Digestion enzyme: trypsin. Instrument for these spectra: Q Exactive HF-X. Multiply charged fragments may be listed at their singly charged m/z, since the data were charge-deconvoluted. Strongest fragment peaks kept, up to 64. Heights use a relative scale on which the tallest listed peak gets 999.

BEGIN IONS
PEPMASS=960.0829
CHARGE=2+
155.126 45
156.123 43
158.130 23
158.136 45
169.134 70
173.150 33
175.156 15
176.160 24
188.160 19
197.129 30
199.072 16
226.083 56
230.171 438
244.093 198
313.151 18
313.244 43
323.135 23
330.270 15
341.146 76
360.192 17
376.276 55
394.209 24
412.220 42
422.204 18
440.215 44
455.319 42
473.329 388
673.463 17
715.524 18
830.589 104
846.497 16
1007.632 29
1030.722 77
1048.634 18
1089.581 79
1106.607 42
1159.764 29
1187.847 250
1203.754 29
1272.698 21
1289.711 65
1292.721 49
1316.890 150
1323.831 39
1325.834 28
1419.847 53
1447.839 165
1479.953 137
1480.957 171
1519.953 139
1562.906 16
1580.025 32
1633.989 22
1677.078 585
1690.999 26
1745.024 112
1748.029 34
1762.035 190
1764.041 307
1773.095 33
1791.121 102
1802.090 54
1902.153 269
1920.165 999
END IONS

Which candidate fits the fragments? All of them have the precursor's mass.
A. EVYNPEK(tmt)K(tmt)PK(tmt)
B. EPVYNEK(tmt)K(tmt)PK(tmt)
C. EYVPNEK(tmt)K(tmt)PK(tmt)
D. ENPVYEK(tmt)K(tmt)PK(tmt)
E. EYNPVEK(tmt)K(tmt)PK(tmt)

D, sequence ENPVYEK(tmt)K(tmt)PK(tmt). Matched ions (b and y): 6 for A, 6 for B, 6 for C, 10 for D and 6 for E.

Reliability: high, 99%
Fragment annotation: {"226.08": "b2-H2O", "230.17": "intact tag", "244.09": "b2", "313.15": "a3", "323.14": "b3-H2O", "341.15": "b3", "360.19": "internal-PVY", "376.28": "y1", "412.22": "a4", "422.20": "b4-H2O", "440.22": "b4", "455.32": "y2-H2O", "473.33": "y2", "830.59": "y3", "846.50": "internal-PVYEK(tmt)", "1007.63": "internal-YEK(tmt)K(tmt)", "1089.58": "b7", "1187.85": "y4", "1203.75": "internal-PVYEK(tmt)K(tmt)", "1316.89": "y5", "1479.95": "y6", "1480.96": "y6 iso1", "1773.10": "y9-NH3"}